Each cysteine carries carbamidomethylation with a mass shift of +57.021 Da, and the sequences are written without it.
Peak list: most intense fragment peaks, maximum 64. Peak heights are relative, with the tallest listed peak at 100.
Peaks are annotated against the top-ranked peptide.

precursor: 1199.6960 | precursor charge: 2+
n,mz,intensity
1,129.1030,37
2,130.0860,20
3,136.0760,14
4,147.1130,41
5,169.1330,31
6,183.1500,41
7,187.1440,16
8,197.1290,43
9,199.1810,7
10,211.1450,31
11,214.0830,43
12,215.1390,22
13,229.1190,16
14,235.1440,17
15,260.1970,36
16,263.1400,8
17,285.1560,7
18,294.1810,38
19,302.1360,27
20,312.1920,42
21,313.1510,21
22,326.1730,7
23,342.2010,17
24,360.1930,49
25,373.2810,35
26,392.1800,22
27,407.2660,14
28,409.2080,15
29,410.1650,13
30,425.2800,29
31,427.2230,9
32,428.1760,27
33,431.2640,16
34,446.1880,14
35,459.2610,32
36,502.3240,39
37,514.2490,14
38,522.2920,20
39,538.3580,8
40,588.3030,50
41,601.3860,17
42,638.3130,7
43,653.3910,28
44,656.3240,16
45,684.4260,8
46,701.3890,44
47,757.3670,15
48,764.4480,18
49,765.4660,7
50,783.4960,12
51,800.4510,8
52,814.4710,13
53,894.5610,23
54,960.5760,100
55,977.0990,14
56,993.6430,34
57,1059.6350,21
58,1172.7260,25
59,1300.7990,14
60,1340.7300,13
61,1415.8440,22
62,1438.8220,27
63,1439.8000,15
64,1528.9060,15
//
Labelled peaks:
129.10,y1-H2O
130.09,y1-NH3
136.08,imm Y
147.11,y1
214.08,b3-H2O
260.20,y2
294.18,internal-PIT-H2O
302.14,internal-SVD
312.19,internal-PIT
313.15,b4-H2O
326.17,internal-DPI
342.20,internal-LLD
360.19,internal-PVY
373.28,y3
392.18,internal-YVE
428.18,b5-H2O
446.19,b5
459.26,internal-VPVY
502.32,y4
538.36,internal-PITLL
588.30,internal-PVYVE
601.39,y5
638.31,b7-H2O
656.32,b7
701.39,internal-PVYVEL
757.37,b8
764.45,y6
960.58,y8
977.10,y17^2
1059.64,y9
1172.73,y10
1300.80,y11
1415.84,y12
1438.82,b14
1528.91,y13
Candidates: {"GSSVDPITLLDKLVPVYVELLK": "99%"}
Mods: none | Elemental formula: C112H188N24O33 | Precursor mass error: +0.2 ppm | Intensity explained: 65% | Cleavages seen: 15 of 21 | Protein: 5-methyltetrahydropteroyltriglutamate--homocysteine S-methyltransferase (met-8, Q1K5P6) | Protein's organism: Neurospora crassa | Measured neutral mass: 2397.377 Da | Stretches of unproven order: G1-D5, P6-I7, P15-V16

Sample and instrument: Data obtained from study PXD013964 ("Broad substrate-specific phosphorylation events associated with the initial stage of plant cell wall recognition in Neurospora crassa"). The material is from Neurospora crassa. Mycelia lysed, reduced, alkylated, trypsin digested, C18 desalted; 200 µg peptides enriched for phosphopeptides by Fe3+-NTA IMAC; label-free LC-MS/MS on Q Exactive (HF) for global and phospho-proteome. Sample conditions: strain: FGSC 2489; genotype: wild type; medium: Vogel's salts, pre-grown on 2% sucrose; treatment: D-galacturonic acid + L-rhamnose; dose: 1 mM each; time: 2 minute. Proteolysis was carried out with trypsin.